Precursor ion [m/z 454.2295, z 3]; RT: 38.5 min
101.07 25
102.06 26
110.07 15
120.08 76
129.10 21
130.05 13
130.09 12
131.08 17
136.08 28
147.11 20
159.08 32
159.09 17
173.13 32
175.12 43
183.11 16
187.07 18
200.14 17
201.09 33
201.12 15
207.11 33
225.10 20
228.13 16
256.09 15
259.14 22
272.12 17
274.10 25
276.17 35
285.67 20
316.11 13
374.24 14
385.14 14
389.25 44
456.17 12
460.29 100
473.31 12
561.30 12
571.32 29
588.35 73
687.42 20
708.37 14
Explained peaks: 175.12 (y1), 276.17 (y2), 389.25 (y3), 460.29 (y4), 588.35 (y5), 687.42 (y6), 159.08 (b2), 274.10 (b3), 259.14 (y2-17), 571.32 (y5-17), 285.67 (y5-18^2+), 256.09 (b3-18), 456.17 (b5-18), 131.08 (a2), 187.07 (internal-DA), 200.14 (internal-VQ-28), 201.09 (internal-AE), 228.13 (internal-VQ), 272.12 (internal-AEA), 316.11 (internal-DAE), 101.07 (immonium Q), 102.06 (immonium E)
Peptide: ASDAEAEVQALTR
Confidence: 99%
Also possible: nothing close
PTMs: none
Theoretical neutral mass: 1359.6630 Da
Precursor error: +2.7 ppm
Backbone bonds with an ion: 8 of 12
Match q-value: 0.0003

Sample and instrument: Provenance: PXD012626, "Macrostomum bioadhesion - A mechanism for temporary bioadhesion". In terms of species, the sample is from Macrostomum lignano. Experimental condition: strain: DV1; material: tail tissue; extract: deglycosylated. Proteolysis was carried out with trypsin. Acquisition: HCD on Q Exactive.